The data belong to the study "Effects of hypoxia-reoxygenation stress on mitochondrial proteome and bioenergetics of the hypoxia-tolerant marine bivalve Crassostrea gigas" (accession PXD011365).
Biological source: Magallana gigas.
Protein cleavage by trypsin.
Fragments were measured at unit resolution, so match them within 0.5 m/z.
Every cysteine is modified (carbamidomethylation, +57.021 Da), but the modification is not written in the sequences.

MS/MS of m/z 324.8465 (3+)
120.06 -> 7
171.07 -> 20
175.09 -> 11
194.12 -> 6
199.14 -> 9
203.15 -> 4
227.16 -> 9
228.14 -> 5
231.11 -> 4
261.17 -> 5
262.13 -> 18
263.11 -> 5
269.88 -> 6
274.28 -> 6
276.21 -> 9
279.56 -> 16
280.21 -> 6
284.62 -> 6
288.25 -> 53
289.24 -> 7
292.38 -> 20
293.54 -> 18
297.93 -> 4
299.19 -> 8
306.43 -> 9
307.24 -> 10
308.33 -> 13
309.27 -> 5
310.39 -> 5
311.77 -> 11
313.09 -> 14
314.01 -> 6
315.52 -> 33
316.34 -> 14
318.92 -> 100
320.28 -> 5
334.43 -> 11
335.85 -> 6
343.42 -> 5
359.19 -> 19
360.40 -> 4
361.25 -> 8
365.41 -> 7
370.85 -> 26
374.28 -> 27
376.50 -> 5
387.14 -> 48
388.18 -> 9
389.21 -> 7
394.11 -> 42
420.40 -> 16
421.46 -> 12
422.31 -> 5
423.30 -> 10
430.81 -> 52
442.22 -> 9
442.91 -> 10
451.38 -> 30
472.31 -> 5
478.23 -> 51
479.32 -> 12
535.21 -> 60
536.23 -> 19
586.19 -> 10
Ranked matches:
  AEHFTVLR - fair, 80%
  other - speculative, 20%
Assignments: 175.09 [y1]; 288.25 [y2]; 387.14 [y3]; 451.38 [y7 2+]; 586.19 [b5]; 120.06 [immonium F]; 388.18 [y3 13C]